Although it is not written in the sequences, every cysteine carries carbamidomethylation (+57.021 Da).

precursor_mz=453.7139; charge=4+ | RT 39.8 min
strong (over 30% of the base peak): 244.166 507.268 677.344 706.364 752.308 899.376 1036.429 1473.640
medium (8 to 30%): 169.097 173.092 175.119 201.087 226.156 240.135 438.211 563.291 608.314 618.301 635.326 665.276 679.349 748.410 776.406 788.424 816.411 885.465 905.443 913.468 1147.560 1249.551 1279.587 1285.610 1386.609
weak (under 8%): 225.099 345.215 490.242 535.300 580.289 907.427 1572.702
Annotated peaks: 244.166 -> y2 +PK; 345.215 -> y3 +T; 665.276 -> y5 +CC; 752.308 -> y6 +S; 899.376 -> y7 +F; 1036.429 -> y8 +H; 1249.551 -> y10 +NV; 1386.609 -> y11 +H; 1473.640 -> y12 +S; 1572.702 -> y13 +V; 169.097 -> b2 +PA; 240.135 -> b3 +A; 563.291 -> b6 +VSH; 677.344 -> b7 +N; 776.406 -> b8 +V; 913.468 -> b9 +H; 1147.560 -> b11 +FS; 226.156 -> y2-H2O; 535.300 -> a6; 748.410 -> a8; 885.465 -> a9; 225.099 -> SH internal; 438.211 -> VSHN internal
Candidate: PAAVSHNVHFSCCTPK
Chance of being right: 0.99
Formula: C77H118N24O23S2; Share of listed intensity explained: 60%; Bonds covered: 12 of 15; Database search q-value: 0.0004; Measured neutral mass: 1810.826 Da; Residues the ladder does not order: P1-A2, P15-K16

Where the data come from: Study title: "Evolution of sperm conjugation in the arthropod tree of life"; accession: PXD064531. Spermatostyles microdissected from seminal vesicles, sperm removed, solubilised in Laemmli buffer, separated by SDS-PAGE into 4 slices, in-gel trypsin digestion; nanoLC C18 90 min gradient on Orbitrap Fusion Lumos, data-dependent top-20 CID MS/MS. The sample: organism: Cuerna striata; material: spermatostyles (pooled from several males); extract: SDS-PAGE gel slice, in-gel tryptic digest; fraction: gel slice 2. Peptides were produced with trypsin as the protease. Data were collected on Orbitrap Fusion Lumos.